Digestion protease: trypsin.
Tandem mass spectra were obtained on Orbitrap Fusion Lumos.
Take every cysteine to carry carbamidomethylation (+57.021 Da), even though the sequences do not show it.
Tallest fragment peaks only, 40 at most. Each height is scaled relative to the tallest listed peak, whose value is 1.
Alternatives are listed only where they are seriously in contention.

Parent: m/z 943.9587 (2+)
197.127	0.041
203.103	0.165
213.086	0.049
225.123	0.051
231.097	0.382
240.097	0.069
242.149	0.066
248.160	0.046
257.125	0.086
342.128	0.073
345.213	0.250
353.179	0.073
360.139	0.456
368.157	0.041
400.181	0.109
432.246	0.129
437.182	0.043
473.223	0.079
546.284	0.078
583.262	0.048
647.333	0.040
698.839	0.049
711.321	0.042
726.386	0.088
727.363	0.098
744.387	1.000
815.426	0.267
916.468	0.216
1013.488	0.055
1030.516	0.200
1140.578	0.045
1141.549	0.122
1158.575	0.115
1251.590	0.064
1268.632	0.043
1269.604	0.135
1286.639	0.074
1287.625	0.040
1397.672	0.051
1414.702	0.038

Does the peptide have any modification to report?
None.

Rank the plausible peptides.
TEELQQQNTAPTNSPTK [confident]

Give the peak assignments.
m/z 248.160: y2 +TK
m/z 345.213: y3 +P
m/z 432.246: y4 +S
m/z 546.284: y5 +N
m/z 647.333: y6 +T
m/z 744.387: y7 +P
m/z 815.426: y8 +A
m/z 916.468: y9 +T
m/z 1030.516: y10 +N
m/z 1158.575: y11 +Q
m/z 1286.639: y12 +Q
m/z 1414.702: y13 +Q
m/z 231.097: b2 +TE
m/z 360.139: b3 +E
m/z 473.223: b4 +L
m/z 726.386: y7-H2O
m/z 727.363: y7-NH3
m/z 1013.488: y10-NH3
m/z 1140.578: y11-H2O
m/z 1141.549: y11-NH3
m/z 1268.632: y12-H2O
m/z 1269.604: y12-NH3
m/z 1397.672: y13-NH3
m/z 698.839: y13-H2O++
m/z 213.086: b2-H2O
m/z 342.128: b3-H2O
m/z 711.321: b6-H2O
m/z 203.103: a2
m/z 242.149: int(LQ)
m/z 257.125: int(QQ)
m/z 400.181: int(PTNS)

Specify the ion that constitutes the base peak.
The annotation at m/z 744.387 is y7, which stands for the last 7 residues (PTNSPTK), charge 1+.

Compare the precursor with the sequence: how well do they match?
+0.6 ppm, based on a calculated m/z of 943.9582.